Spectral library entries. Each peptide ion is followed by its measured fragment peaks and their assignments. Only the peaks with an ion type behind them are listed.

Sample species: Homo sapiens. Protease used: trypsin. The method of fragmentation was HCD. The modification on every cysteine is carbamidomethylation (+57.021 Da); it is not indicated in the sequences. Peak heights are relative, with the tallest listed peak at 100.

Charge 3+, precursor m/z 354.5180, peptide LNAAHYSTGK
110.072:100 = imm(H) / 129.103:71 = y1-18
130.087:33 = y1-17 / 136.076:24 = imm(Y)
147.113:37 = y1 / 186.124:17 = y2-18
187.109:4 = y2-17 / 200.140:3 = a2
204.135:30 = y2 / 211.108:14 = b2-17
228.135:6 = b2 / 257.125:10 = int. NAA
280.142:15 = int. AAH / 305.183:24 = y3
372.167:5 = int. AHY / 392.214:31 = y4
394.186:10 = int. NAAH / 555.279:55 = y5
674.331:5 = y6-18 / 692.338:30 = y6
763.373:20 = y7
Estimated confidence: 99%

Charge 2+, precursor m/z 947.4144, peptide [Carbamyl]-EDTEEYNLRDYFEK
120.081:24 = imm(F) / 129.102:25 = y1-18
130.087:28 = y1-17 / 136.076:22 = imm(Y)
145.060:12 = a1 / 147.113:91 = y1
173.056:72 = b1 / 258.146:32 = y2-18
276.156:66 = y2 / 288.082:16 = b2
360.140:18 = int. TEE / 371.123:21 = b3-18
389.133:31 = b3 / 423.224:67 = y3
586.287:57 = y4 / 938.903:57 = parent-17(2+)
939.405:100 = parent-17(2+) isotope / 1084.542:26 = y8
1247.607:23 = y9
Estimated confidence: 99%

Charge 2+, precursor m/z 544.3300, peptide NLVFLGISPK
120.081:29 = imm(F) / 129.103:14 = y1-18
130.087:8 = y1-17 / 147.113:15 = y1
157.097:2 = int. SP-28 / 183.113:19 = int. IS-18
185.093:2 = int. SP / 185.166:3 = int. LV-28
200.140:100 = a2 / 201.124:2 = int. IS
213.160:2 = int. LV / 219.150:2 = int. VF-28
226.155:14 = y2-18 / 228.135:46 = b2
233.165:3 = int. FL-28 / 244.166:77 = y2
247.145:3 = int. VF / 258.145:2 = int. GIS
261.159:3 = int. FL / 299.210:2 = a3
310.177:3 = b3-17 / 318.181:2 = int. FLG
327.202:21 = b3 / 331.198:24 = y3
474.273:2 = b4 / 483.294:2 = y5-18
501.306:17 = y5 / 614.387:18 = y6
761.456:45 = y7 / 860.528:46 = y8
Estimated confidence: 99%

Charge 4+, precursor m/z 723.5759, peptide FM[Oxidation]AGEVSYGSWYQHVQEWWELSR
110.072:3 = imm(H) / 120.081:10 = imm(F)
136.076:100 = imm(Y) / 159.092:50 = imm(W)
175.119:8 = y1 / 209.140:2 = int. HV-28
219.081:3 = int. M[Oxidation]A / 223.107:10 = int. SY-28
237.134:9 = int. HV / 251.102:3 = int. SY
258.108:3 = int. QE / 262.151:8 = y2
274.118:5 = int. SW / 295.111:10 = b2
366.148:3 = b3 / 375.235:21 = y3
405.143:3 = int. M[Oxidation]AGE / 429.191:3 = int. YQH
486.268:5 = y4-18 / 488.215:7 = b5-64
504.277:29 = y4 / 552.210:12 = b5
587.282:6 = b6-64 / 651.280:6 = b6
674.313:5 = b7-64 / 685.333:16 = y10(2+)
690.356:31 = y5 / 720.296:13 = b7-18
738.309:3 = b7 / 740.351:7 = y11-18(2+)
830.895:7 = y12(2+) / 876.433:14 = y6
987.463:3 = y7-18 / 995.960:8 = y15(2+)
1005.468:11 = y7 / 1133.542:17 = y8
1232.598:11 = y9 / 1369.665:11 = y10
Estimated confidence: 99%

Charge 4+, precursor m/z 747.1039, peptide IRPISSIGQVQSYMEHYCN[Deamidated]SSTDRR
101.071:21 = imm(Q) / 110.071:15 = imm(H)
136.075:14 = imm(Y) / 166.113:28 = y2(2+)
175.119:30 = y1 / 186.087:44 = int. GQ
228.134:15 = int. QV / 253.165:19 = b2-17
270.192:19 = b2 / 299.172:13 = int. IGQ
318.693:11 = b6-18(2+) / 331.220:42 = y2
361.183:41 = y6(2+) / 375.237:11 = b7-18(2+)
412.755:21 = b8(2+) / 476.782:22 = b9(2+)
567.361:11 = b5 / 636.380:30 = b6-18
648.773:21 = y10(2+) / 654.393:88 = b6
703.346:28 = y6-18 / 713.292:19 = y11(2+)
721.358:66 = y6 / 739.481:23 = a7
767.476:58 = b7 / 778.812:31 = y12(2+)
824.499:44 = b8 / 860.343:31 = y13(2+)
894.857:13 = y14-18(2+) / 895.348:12 = y14-17(2+)
903.860:100 = y14(2+) / 924.561:16 = a9
952.555:98 = b9 / 958.890:17 = y15-18(2+)
959.379:53 = y15-17(2+) / 967.890:59 = y15(2+)
1017.419:31 = y16(2+) / 1023.625:17 = a10
1051.624:25 = b10 / 1109.964:24 = y18(2+)
Estimated confidence: 99%

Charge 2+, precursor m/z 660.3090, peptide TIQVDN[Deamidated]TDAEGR
101.072:30 = imm(Q) / 175.119:18 = y1
187.145:100 = a2 / 200.141:16 = int. QV-28
215.140:41 = b2 / 228.134:13 = int. QV
232.140:22 = y2 / 343.160:22 = int. QVD
343.198:38 = b3 / 361.185:4 = y3
432.220:24 = y4 / 544.237:64 = y10-18(2+)
547.246:25 = y5 / 648.294:45 = y6
651.302:38 = parent-18(2+) / 763.324:46 = y7
861.312:4 = y8-17 / 878.350:75 = y8
977.421:45 = y9 / 1087.470:6 = y10-18
1105.480:26 = y10
Estimated confidence: 99%